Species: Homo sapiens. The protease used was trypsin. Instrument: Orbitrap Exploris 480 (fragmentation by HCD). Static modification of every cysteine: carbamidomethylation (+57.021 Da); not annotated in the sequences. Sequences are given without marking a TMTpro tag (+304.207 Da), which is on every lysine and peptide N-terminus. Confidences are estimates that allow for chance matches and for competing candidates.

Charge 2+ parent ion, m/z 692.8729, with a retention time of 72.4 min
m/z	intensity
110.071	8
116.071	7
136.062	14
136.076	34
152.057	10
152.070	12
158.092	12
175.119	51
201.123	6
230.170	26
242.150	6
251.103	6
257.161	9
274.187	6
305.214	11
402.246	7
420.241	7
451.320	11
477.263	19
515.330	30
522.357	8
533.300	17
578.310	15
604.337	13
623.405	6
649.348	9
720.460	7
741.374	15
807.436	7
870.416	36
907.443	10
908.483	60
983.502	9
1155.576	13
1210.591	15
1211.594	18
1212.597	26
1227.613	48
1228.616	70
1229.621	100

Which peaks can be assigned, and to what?
  136.08 imm Y
  158.09 y1-NH3
  175.12 y1
  257.16 y2-NH3
  274.19 y2
  305.21 intact tag
  402.25 y3
  477.26 b2
  515.33 y4
  578.31 b3
  741.37 b4
  807.44 y6
  870.42 b5
  908.48 y7
  983.50 b6

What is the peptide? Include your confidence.
GDTYELQVR
Chance of being right: 0.99
Alternatives: none in contention

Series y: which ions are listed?
y1, y2, y3, y4, y6 and y7.